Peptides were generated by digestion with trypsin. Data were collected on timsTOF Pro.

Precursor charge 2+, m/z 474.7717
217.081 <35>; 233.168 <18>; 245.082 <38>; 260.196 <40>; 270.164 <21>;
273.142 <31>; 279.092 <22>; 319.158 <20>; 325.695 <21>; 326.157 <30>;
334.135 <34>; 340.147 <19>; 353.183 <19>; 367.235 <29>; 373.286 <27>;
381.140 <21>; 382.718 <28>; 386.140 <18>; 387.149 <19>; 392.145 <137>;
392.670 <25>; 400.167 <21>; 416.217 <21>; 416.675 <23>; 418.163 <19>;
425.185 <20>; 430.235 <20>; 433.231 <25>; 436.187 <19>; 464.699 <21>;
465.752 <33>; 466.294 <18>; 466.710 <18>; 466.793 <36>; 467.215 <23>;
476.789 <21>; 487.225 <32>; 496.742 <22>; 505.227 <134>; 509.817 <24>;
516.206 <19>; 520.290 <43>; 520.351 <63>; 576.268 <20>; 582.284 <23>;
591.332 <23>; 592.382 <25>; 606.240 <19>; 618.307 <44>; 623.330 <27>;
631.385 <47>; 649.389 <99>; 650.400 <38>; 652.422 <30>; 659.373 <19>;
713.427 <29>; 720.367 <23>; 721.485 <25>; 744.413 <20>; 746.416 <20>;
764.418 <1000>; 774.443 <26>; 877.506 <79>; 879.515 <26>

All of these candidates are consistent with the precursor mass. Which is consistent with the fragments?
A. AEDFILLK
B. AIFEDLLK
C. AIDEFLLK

C

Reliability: 0.99
Annotated peaks: 260.196 = y2 +LK, 373.286 = y3 +L, 520.351 = y4 +F, 649.389 = y5 +E, 764.418 = y6 +D, 382.718 = y6++, 877.506 = y7 +I, 576.268 = b5, 631.385 = y5-H2O, 746.416 = y6-H2O, 392.145 = internal DEF, 505.227 = internal IDEF